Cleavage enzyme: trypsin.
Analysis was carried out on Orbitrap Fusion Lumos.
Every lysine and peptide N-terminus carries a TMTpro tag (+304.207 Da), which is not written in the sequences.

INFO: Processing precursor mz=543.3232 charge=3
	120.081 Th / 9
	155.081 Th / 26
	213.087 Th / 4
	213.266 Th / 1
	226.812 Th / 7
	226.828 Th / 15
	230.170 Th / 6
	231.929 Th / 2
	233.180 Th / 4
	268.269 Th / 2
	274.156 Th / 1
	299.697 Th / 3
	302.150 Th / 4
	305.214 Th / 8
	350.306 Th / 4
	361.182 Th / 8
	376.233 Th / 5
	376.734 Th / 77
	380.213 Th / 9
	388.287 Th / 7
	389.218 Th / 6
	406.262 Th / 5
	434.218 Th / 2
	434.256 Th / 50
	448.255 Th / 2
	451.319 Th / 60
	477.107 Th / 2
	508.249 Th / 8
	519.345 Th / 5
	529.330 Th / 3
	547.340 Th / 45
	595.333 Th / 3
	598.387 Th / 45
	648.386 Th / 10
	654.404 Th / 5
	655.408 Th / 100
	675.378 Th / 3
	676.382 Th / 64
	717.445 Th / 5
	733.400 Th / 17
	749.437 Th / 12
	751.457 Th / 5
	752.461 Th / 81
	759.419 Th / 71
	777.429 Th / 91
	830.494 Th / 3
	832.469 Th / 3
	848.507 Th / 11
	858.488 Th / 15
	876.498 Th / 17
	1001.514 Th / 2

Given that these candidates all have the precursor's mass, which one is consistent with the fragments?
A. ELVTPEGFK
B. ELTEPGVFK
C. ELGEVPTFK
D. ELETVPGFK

The peptide is ELETVPGFK (D). The number of matched b and y ions is 6 for A, 7 for B, 7 for C and 11 for D.

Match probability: 99%
Assignments: 451.319 -> y1; 598.387 -> y2; 299.697 -> y2++; 655.408 -> y3; 752.461 -> y4; 376.734 -> y4++; 434.256 -> b1; 547.340 -> b2; 676.382 -> b3; 777.429 -> b4; 876.498 -> b5; 529.330 -> b2-H2O; 759.419 -> b4-H2O; 858.488 -> b5-H2O; 406.262 -> a1; 519.345 -> a2; 648.386 -> a3; 749.437 -> a4; 848.507 -> a5; 155.081 -> int(PG); 302.150 -> int(PGF); 120.081 -> immonium F; 305.214 -> intact tag